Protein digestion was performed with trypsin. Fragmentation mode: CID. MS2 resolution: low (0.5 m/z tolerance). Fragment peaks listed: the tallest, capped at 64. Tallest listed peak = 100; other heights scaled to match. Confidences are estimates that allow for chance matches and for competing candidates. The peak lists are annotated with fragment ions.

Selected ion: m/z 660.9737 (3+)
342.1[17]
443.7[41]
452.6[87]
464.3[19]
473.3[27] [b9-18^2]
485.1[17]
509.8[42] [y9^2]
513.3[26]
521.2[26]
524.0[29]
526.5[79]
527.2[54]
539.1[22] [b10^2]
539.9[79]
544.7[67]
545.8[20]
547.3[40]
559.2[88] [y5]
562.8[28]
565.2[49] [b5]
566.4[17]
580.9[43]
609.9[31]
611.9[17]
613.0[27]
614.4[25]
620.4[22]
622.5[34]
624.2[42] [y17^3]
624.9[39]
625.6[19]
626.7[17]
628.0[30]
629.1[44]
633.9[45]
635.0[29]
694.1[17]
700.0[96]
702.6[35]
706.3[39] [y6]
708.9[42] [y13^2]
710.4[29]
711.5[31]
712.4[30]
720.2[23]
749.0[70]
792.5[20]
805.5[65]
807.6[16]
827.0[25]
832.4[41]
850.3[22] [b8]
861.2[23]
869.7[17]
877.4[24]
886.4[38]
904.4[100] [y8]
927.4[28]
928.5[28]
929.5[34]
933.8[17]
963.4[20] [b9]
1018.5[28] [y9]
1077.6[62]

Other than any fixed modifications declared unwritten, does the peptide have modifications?
Yes, record cyclisation to pyroglutamate on the N-terminus and oxidation on M13.

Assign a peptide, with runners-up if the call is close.
1. [Gln->pyro-Glu]-QHSQTPSTLNPTM[Oxidation]PASER (prob. 99%)